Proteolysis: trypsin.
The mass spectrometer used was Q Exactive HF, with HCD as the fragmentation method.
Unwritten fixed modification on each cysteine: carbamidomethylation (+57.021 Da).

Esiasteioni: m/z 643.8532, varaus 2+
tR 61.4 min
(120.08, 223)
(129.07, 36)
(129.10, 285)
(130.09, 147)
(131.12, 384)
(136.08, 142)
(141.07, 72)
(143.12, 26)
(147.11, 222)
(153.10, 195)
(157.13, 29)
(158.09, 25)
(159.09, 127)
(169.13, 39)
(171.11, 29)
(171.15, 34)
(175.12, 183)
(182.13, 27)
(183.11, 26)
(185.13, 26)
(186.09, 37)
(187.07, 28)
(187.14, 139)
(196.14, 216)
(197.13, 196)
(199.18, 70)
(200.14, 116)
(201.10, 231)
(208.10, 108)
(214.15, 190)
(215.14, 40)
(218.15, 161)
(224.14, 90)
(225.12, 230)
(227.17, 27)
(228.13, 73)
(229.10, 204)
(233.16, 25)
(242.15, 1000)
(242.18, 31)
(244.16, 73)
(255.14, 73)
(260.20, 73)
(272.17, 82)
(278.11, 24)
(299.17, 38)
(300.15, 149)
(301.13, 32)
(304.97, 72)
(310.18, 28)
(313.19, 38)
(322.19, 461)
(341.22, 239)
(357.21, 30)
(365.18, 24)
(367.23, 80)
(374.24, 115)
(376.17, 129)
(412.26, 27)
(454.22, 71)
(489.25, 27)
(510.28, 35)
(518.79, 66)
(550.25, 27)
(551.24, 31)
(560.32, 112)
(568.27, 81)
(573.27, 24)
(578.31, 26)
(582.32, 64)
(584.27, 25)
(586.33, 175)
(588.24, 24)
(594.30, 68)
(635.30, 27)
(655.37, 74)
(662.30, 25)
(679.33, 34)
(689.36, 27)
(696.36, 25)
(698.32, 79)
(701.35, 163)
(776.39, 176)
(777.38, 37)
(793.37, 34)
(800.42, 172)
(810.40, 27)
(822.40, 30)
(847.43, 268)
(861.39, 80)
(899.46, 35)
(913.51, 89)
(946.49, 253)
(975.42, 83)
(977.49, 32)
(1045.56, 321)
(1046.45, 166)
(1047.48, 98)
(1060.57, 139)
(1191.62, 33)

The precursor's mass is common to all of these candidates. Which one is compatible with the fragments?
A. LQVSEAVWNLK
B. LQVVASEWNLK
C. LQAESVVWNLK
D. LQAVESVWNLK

LQVVASEWNLK (B).

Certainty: 99%
What each peak is: 147.11 -> y1, 260.20 -> y2, 374.24 -> y3, 560.32 -> y4, 689.36 -> y5, 776.39 -> y6, 847.43 -> y7, 946.49 -> y8, 1045.56 -> y9, 242.15 -> b2, 341.22 -> b3, 129.10 -> y1-H2O, 130.09 -> y1-NH3, 357.21 -> y3-NH3, 578.31 -> y10-H2O++, 224.14 -> b2-H2O, 225.12 -> b2-NH3, 214.15 -> a2, 159.09 -> imm(W)
Probably mixed in: QLANYNFDFR/2 at m/z 644.31, with 175.12 -> y1, 313.19 -> b3, 322.19 -> y2, 698.32 -> y5, 861.39 -> y6, 975.42 -> y7